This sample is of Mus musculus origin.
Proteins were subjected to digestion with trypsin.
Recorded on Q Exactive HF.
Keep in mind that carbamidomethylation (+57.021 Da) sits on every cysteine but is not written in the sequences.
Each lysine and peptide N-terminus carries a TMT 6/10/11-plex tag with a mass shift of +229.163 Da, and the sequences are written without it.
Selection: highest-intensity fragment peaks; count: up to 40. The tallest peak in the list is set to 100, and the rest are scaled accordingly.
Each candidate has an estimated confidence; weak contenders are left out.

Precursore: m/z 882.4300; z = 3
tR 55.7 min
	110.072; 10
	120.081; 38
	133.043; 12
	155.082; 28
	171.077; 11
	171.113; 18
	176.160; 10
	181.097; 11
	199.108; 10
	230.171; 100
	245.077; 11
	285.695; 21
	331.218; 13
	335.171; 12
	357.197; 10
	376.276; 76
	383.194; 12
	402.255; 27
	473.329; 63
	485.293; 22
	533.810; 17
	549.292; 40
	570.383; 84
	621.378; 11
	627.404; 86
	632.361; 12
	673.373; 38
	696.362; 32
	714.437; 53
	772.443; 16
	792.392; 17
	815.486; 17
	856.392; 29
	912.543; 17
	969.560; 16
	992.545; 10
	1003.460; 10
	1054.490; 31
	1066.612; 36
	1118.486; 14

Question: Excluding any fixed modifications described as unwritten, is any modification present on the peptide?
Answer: Yes, namely oxidation on M3.

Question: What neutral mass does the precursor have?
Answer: 2644.268 Da, i.e. (m/z − 1.00728) × 3.

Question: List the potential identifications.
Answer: TAM[Oxidation]FCFDEGSSTPGPTSGPPK
Assignment confidence: secure

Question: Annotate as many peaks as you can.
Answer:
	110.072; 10 [?]
	120.081; 38 [Imm-F]
	133.043; 12 [Imm-C(cam)]
	155.082; 28 [PG internal]
	171.077; 11 [?]
	171.113; 18 [TP-CO internal]
	176.160; 10 [?]
	181.097; 11 [TP-H2O internal]
	199.108; 10 [TP internal]
	230.171; 100 [cleaved tag]
	245.077; 11 [DE internal]
	285.695; 21 [y3++]
	331.218; 13 [b1+]
	335.171; 12 [?]
	357.197; 10 [?]
	376.276; 76 [y1+]
	383.194; 12 [?]
	402.255; 27 [b2+]
	473.329; 63 [y2+]
	485.293; 22 [b3-CH4SO+]
	533.810; 17 [y9++]
	549.292; 40 [b3+]
	570.383; 84 [y3+]
	621.378; 11 [?]
	627.404; 86 [y4+]
	632.361; 12 [b4-CH4SO+]
	673.373; 38 [?]
	696.362; 32 [b4+]
	714.437; 53 [y5+]
	772.443; 16 [?]
	792.392; 17 [b5-CH4SO+]
	815.486; 17 [y6+]
	856.392; 29 [b5+]
	912.543; 17 [y7+]
	969.560; 16 [y8+]
	992.545; 10 [?]
	1003.460; 10 [b6+]
	1054.490; 31 [b7-CH4SO+]
	1066.612; 36 [y9+]
	1118.486; 14 [b7+]

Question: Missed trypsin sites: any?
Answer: Count: 0.

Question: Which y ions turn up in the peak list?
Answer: y1, y2, y3, y4, y5, y6, y7, y8 and y9.